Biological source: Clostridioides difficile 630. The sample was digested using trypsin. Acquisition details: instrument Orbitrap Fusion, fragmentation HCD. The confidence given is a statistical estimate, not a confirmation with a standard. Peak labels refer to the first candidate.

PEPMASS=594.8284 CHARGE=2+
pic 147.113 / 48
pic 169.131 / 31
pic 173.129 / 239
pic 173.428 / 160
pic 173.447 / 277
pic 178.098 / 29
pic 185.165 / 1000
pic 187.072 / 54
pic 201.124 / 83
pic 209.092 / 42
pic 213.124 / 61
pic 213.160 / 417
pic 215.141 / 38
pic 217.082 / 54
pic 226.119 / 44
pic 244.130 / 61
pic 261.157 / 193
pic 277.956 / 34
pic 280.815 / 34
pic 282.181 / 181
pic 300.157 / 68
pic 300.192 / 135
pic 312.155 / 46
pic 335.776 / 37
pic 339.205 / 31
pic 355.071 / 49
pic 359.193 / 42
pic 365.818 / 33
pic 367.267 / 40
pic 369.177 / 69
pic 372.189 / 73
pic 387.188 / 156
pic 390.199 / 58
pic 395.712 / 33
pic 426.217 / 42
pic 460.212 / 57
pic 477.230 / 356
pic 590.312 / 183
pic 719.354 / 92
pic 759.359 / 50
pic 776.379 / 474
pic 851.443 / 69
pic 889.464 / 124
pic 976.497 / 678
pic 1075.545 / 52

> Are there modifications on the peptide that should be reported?
No modification to report.

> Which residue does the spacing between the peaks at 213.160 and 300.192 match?
The residue matching the gap of 87.032 is serine (S), residue mass 87.032.

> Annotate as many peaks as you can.
147.113 y1 +K
261.157 y2 +N
390.199 y3 +E
477.230 y4 +S
590.312 y5 +I
719.354 y6 +E
776.379 y7 +G
889.464 y8 +L
976.497 y9 +S
213.160 b2 +LV
300.192 b3 +S
244.130 y2-NH3
372.189 y3-H2O
759.359 y7-NH3
282.181 b3-H2O
185.165 a2
173.129 int(SL-CO)
187.072 int(GE)
201.124 int(SL)
217.082 int(SE)
300.157 int(LGE)
387.188 int(SLGE)

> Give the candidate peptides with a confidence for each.
LVSLGEISENK - secure

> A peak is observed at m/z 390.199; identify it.
m/z 390.199: y3, the last 3 residues (ENK), charge 1+.

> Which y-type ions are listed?
y1, y2, y3, y4, y5, y6, y7, y8 and y9.